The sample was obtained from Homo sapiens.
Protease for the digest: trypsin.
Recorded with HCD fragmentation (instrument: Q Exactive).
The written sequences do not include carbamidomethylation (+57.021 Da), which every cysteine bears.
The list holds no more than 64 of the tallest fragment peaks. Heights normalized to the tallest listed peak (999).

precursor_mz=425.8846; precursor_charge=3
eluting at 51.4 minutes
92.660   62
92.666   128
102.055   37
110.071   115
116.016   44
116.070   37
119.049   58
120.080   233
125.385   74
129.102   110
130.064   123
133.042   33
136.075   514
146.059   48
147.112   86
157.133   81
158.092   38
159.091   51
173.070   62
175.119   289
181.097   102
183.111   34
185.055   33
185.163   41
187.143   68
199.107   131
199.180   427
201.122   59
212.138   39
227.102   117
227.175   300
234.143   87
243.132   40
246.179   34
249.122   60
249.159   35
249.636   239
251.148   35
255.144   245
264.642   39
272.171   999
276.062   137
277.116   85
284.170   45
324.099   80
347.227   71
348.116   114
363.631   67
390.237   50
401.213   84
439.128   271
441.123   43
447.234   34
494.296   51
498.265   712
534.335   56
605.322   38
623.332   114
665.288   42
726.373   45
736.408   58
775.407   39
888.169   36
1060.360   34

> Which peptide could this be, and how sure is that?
{"LLYCDLPEPR": "confident"}

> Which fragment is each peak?
272.171 -> y2; 498.265 -> y4; 136.075 -> Y immonium; 199.180 -> a2; 227.175 -> b2; 175.119 -> y1; 439.128 -> internal YCD; 255.144 -> y2-NH3; 249.636 -> y4++; 276.062 -> internal CD; 199.107 -> internal PE-CO; 227.102 -> internal PE; 401.213 -> y3; 324.099 -> internal YC; 390.237 -> b3; 726.373 -> y6; 665.288 -> b5; 158.092 -> y1-NH3; 102.055 -> E immonium; 133.042 -> C(cam) immonium

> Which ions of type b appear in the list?
b2, b3 and b5.

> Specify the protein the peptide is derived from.
Serotransferrin (TF, P02787), residues 153 to 162.

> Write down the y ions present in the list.
y1, y2, y3, y4 and y6.